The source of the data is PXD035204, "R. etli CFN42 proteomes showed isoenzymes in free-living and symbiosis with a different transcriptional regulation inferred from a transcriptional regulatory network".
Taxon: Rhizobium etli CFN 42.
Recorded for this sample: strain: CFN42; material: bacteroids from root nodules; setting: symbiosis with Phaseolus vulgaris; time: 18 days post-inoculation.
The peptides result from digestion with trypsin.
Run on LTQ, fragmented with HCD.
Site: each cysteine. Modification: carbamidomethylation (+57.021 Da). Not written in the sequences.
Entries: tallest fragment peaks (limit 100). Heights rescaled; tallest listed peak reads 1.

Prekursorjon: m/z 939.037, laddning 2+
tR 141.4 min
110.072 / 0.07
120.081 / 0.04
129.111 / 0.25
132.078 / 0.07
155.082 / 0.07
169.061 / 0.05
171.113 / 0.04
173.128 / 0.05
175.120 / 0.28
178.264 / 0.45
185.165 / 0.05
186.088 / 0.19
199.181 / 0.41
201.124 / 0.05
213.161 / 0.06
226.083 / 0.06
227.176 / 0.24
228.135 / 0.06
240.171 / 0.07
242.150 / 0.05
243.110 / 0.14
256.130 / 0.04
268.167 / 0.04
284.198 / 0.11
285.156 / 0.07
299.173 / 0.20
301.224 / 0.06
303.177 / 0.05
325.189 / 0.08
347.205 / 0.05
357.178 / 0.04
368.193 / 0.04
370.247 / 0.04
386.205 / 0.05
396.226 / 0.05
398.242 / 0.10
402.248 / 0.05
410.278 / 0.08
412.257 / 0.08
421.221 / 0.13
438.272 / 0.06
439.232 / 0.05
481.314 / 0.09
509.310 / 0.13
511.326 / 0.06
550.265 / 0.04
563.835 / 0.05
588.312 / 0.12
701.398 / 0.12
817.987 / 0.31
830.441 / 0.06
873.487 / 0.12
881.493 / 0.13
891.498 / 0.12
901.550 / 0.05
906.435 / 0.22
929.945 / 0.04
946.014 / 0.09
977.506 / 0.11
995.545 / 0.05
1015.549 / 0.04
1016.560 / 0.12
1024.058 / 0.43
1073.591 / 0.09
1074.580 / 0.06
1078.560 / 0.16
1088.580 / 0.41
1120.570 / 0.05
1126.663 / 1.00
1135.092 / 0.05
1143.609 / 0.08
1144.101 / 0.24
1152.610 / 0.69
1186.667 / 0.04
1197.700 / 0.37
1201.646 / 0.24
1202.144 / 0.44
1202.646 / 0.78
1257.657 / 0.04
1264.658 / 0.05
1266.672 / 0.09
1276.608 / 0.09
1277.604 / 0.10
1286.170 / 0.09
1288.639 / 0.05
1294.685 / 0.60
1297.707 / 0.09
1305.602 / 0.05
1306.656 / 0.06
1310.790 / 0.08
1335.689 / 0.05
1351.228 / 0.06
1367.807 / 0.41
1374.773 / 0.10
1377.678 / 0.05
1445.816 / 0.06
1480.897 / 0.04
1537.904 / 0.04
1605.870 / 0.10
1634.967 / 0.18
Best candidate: NQPGIGLAPQGAIVTITAR - almost certain, 99%
Elemental formula: C82H141N25O25
Matched intensity: 26%
Bond coverage: 10 of 18
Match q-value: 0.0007
Order taken from the database: N1-Q2, P9-Q10, G11-I16, T17-A18
Marked peaks: y11 1126.663, y14 1367.807, y12 1197.700, y17 2+ 817.987, y1 175.120, y17 1634.967, b2 243.110, internal-PGIGLA 509.310, internal-IGL 284.198, internal-PGIG 325.189, y13 1310.790, internal-PGIGL 438.272, b2-NH3 226.083, internal-GIG 228.135, internal-GLA 242.150, y9 901.550, internal-QPGI 396.226, y11 2+ 563.835, y3 347.205, y15 1480.897, b6-NH3 550.265, y16 1537.904, internal-PGI 268.167